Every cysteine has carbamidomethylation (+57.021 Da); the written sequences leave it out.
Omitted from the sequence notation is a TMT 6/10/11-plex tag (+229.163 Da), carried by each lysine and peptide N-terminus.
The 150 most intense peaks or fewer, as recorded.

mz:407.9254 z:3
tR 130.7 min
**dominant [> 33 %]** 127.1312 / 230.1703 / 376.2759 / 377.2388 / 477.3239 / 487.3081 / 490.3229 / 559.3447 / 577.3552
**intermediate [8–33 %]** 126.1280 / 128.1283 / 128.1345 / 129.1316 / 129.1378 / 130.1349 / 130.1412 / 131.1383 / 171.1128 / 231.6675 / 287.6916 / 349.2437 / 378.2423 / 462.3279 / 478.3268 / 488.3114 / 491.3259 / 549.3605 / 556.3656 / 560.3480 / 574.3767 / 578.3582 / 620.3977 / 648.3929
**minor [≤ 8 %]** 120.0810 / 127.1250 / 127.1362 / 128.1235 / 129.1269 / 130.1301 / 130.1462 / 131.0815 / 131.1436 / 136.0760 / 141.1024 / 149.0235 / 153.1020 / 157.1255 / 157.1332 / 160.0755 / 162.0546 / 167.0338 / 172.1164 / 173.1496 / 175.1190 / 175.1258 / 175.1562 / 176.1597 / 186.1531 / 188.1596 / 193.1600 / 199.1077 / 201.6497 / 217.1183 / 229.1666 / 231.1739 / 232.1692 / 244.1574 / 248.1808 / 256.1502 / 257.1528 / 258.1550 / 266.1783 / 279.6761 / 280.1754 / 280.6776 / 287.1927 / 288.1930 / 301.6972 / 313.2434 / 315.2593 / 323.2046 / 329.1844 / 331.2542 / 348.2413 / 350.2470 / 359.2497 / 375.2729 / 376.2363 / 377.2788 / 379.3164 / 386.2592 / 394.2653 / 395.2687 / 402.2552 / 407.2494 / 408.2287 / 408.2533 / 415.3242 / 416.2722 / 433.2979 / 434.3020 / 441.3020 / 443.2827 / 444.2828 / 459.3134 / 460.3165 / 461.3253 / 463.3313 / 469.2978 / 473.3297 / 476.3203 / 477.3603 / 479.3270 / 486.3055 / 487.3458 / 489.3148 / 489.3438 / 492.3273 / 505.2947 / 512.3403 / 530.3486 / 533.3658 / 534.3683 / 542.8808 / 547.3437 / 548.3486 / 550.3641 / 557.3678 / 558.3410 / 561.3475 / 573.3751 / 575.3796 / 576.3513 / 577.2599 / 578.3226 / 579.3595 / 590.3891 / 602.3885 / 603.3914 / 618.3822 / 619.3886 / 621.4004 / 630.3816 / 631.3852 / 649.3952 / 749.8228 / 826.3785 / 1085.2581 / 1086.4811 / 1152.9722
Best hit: FISAPTK, probability 0.99
Modified residues: only the fixed ones
Molecular formula: C52[13C]8H98N10[15N]2O14
Calculated monoisotopic mass: 1220.7535 Da
Mass error: +0.7 ppm
Matched intensity: 82%
Bonds covered: 6 of 6
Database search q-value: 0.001
Protein match: Procollagen galactosyltransferase 1 (COLGALT1, Q8NBJ5)
Location: 327-333
Order not shown by the fragments: none
Ion assignments: 120.0810 [immonium F], 126.1280 [tag reporter], 127.1250 [tag reporter], 127.1312 [tag reporter], 127.1362 [tag reporter], 128.1235 [tag reporter], 128.1283 [tag reporter], 128.1345 [tag reporter], 129.1269 [tag reporter], 129.1316 [tag reporter], 129.1378 [tag reporter], 130.1301 [tag reporter], 130.1349 [tag reporter], 130.1412 [tag reporter], 130.1462 [tag reporter], 131.1383 [tag reporter], 131.1436 [tag reporter], 171.1128 [int. PT-CO], 172.1164 [int. PT-CO isotope], 199.1077 [int. PT], 230.1703 [tag ion], 231.1739 [tag ion isotope], 287.6916 [y(3)++], 288.1930 [y(3)++ isotope], 349.2437 [a(1)], 350.2470 [a(1) isotope], 359.2497 [y(1)-NH3], 376.2759 [y(1)], 377.2388 [b(1)], 377.2788 [y(1) isotope], 378.2423 [b(1) isotope], 459.3134 [y(2)-H2O], 460.3165 [y(2)-H2O isotope], 462.3279 [a(2)], 463.3313 [a(2) isotope], 477.3239 [y(2)], 478.3268 [y(2) isotope], 479.3270 [y(2) 2nd isotope], 490.3229 [b(2)], 491.3259 [b(2) isotope], 492.3273 [b(2) 2nd isotope], 549.3605 [a(3)], 550.3641 [a(3) isotope], 556.3656 [y(3)-H2O], 557.3678 [y(3)-H2O isotope], 559.3447 [b(3)-H2O], 560.3480 [b(3)-H2O isotope], 561.3475 [b(3)-H2O 2nd isotope], 574.3767 [y(3)], 575.3796 [y(3) isotope], 577.3552 [b(3)], 578.3582 [b(3) isotope], 579.3595 [b(3) 2nd isotope], 620.3977 [a(4)], 621.4004 [a(4) isotope], 630.3816 [b(4)-H2O], 631.3852 [b(4)-H2O isotope], 648.3929 [b(4)], 649.3952 [b(4) isotope]

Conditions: Source organism: Homo sapiens. Sample details: material: lung tissue; clinical group: never-smoker lung adenocarcinoma without EGFR or ALK alteration; extract: tryptic peptides, high-pH reversed-phase fraction, global proteome; fraction: 1. Proteolysis was carried out with trypsin. Mass spectrometer: Q Exactive. Fragmentation method: HCD.